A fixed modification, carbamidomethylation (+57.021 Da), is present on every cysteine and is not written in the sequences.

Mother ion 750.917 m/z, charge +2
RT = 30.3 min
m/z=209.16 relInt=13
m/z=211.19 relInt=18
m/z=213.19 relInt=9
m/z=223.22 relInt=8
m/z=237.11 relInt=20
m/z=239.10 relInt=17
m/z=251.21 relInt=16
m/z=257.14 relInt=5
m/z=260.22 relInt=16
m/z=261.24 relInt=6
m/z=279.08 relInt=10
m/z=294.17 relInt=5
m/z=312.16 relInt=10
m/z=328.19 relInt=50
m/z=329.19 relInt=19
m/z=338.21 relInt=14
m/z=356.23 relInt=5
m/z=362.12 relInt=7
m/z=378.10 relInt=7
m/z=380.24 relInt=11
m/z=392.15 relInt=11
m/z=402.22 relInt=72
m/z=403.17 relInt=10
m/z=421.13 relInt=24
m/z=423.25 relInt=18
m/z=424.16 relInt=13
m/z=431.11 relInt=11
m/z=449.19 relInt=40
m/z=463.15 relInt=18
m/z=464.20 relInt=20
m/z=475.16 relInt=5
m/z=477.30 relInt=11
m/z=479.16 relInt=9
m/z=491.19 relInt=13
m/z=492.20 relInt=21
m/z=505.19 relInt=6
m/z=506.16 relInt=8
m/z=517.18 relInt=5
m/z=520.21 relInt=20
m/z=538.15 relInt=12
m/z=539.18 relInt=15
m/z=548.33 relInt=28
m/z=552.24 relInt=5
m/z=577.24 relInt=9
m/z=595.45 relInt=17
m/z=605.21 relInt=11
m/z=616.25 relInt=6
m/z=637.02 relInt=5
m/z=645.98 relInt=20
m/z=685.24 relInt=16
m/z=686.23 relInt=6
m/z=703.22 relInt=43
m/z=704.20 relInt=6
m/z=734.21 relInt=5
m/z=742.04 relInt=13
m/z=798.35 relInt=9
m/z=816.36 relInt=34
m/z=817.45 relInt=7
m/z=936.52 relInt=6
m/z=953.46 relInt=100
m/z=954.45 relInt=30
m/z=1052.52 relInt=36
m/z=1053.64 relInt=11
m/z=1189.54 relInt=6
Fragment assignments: 211.19 -> b2; 257.14 -> y2-NH3; 294.17 -> b3-H2O; 312.16 -> b3; 328.19 -> y3-NH3; 402.22 -> y4; 403.17 -> y4 M+1; 421.13 -> a4; 431.11 -> b4-H2O; 449.19 -> b4; 477.30 -> y9^2; 517.18 -> y5; 520.21 -> a5; 548.33 -> b5; 595.45 -> y11^2; 616.25 -> y6; 645.98 -> y12^2; 685.24 -> b6; 703.22 -> y7; 704.20 -> y7 M+1; 742.04 -> precursor-H2O^2; 798.35 -> b7 or y8-H2O; 816.36 -> y8; 817.45 -> y8 M+1; 936.52 -> y9-NH3; 953.46 -> y9; 954.45 -> y9 M+1; 1052.52 -> y10; 1053.64 -> y10 M+1; 1189.54 -> y11
Putative peptide: PLTHVHISVDGAVR 0.99
Formula: C66H109N21O19
Calculated monoisotopic mass: 1499.8209 Da
Bond coverage: 9 of 13
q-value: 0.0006
Source protein: Chaperone protein HtpG (htpG, P46208)
Precursor neutral mass: 1499.819 Da
Order taken from the database: P1-L2, G11-R14

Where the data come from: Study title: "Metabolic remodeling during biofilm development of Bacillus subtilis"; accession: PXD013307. Sample from Bacillus subtilis subsp. subtilis NCIB 3610 = ATCC 6051 = DSM 10. Conditions of this sample: strain: NCIB 3610; material: pellicle biofilm cells; time: 28 h. Protein cleavage by trypsin. Peptide fragmentation: HCD. The fragment scans are low resolution (about ±0.5 m/z).